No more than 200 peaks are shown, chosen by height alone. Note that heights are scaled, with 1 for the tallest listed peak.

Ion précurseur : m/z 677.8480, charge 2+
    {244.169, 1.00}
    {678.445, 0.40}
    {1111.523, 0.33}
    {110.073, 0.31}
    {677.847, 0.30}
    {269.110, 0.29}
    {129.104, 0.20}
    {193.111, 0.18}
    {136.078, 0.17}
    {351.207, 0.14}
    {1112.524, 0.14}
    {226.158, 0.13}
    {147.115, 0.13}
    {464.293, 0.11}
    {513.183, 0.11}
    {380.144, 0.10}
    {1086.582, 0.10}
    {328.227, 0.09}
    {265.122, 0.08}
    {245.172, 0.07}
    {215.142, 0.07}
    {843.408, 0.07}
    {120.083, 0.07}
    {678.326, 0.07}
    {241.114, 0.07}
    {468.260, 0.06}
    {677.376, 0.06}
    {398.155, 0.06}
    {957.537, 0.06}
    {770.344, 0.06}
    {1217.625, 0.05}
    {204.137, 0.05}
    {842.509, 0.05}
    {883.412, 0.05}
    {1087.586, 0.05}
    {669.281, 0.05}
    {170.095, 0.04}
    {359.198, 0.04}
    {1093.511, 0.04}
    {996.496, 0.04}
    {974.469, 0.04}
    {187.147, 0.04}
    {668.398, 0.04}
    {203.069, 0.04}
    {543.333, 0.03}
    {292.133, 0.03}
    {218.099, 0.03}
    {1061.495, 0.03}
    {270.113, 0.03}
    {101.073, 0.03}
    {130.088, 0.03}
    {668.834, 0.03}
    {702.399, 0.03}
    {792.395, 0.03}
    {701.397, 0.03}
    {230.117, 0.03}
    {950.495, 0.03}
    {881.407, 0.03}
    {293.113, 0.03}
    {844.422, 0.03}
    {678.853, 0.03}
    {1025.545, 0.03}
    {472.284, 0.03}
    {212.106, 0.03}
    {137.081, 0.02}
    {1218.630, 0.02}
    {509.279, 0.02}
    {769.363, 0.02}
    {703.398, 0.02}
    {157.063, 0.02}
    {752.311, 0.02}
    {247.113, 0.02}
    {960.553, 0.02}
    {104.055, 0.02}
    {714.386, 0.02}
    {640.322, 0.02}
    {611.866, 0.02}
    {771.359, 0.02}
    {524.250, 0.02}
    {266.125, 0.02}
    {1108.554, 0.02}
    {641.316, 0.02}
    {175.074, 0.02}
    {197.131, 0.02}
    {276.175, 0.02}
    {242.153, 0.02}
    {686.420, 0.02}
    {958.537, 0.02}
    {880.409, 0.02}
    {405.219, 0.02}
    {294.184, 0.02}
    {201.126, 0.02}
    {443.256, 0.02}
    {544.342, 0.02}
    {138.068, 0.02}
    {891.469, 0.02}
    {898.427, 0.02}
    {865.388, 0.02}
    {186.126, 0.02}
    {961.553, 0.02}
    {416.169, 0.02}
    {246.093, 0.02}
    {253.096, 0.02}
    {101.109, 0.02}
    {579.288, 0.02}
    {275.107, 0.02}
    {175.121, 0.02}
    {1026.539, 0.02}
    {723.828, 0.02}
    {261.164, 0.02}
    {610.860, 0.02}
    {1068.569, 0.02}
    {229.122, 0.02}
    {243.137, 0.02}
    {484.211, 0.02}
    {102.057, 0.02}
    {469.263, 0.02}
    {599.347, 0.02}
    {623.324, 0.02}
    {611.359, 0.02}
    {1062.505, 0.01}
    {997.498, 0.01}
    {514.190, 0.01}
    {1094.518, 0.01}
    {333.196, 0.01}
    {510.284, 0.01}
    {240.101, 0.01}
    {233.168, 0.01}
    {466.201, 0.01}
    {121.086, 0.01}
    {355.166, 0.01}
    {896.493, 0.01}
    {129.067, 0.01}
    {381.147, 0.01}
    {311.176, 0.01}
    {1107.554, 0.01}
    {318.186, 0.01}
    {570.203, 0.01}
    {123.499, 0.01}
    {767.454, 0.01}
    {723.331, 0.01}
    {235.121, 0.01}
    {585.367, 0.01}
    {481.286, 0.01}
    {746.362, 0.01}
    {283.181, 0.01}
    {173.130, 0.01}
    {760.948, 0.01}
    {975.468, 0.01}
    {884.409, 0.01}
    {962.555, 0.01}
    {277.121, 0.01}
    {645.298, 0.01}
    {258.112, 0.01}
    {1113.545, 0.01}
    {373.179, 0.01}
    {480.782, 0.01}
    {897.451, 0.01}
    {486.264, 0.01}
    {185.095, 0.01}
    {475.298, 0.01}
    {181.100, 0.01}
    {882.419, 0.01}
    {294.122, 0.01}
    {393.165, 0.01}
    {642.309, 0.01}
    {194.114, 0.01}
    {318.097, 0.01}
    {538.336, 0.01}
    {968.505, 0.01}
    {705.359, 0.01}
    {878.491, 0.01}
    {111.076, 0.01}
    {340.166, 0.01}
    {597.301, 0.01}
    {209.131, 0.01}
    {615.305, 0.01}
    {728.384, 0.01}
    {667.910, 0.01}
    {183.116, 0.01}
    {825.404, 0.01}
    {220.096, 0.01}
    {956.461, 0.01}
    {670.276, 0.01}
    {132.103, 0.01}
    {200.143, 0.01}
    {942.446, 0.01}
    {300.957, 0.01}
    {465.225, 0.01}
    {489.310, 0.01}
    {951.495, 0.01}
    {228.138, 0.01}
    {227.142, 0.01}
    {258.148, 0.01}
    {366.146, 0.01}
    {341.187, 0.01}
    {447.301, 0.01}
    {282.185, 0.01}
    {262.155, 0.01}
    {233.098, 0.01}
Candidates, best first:
1. HMEN(deam)GVTLLDPK, 0.99
Elemental formula: C58H95N15O20S
Error: +15.9 ppm
Matched intensity: 54%
Bonds covered: 11 of 11
From protein: Bifunctional protein GlmU (glmU, A0AAW9JRB1)
Residues: 248-259
Fragment annotation: y2 (244.17); b10 (1111.52); immonium H (110.07); p^2+ (677.85); b2 (269.11); y1-H2O (129.10); b10 isotope (1112.52); y2-H2O (226.16); y1 (147.12); b4 (513.18); b3-H2O (380.14); y10 (1086.58); internal-TLL (328.23); y2 isotope (245.17); internal-TL (215.14); a2 (241.11); b3 (398.16); y9 (957.54); y11 (1217.63); y8 (842.51); b8 (883.41); y10 isotope (1087.59); b6 (669.28); y3 (359.20); b10-H2O (1093.51); b9 (996.50); internal-TL-CO (187.15); b2 isotope (270.11); y1-NH3 (130.09); y4 (472.28); y11 isotope (1218.63); b7-H2O (752.31); immonium M (104.06); internal-TL-H2O (197.13); y6 (686.42); y9 isotope (958.54); internal-VT (201.13); internal-TLLD (443.26); immonium K (101.11); y10-H2O (1068.57); internal-LD (229.12); immonium E (102.06); b9 isotope (997.50); b4 isotope (514.19); b10-H2O isotope (1094.52); b3-H2O isotope (381.15); b5 (570.20); y5 (585.37); internal-VT-CO (173.13); b8 isotope (884.41); internal-N(deam)GVT (373.18); a9 (968.51); immonium H isotope (111.08); internal-VT-H2O (183.12); y2-NH3 (227.14); internal-GVT (258.15); y3-H2O (341.19)

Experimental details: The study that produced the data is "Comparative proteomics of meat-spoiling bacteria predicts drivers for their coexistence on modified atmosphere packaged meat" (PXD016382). Recorded for this sample: material: bacterial cells; medium: meat simulation medium; time: exponential growth phase. Enzyme used for proteolysis: trypsin. The spectra come from Q Exactive HF-X, and fragmentation was by HCD.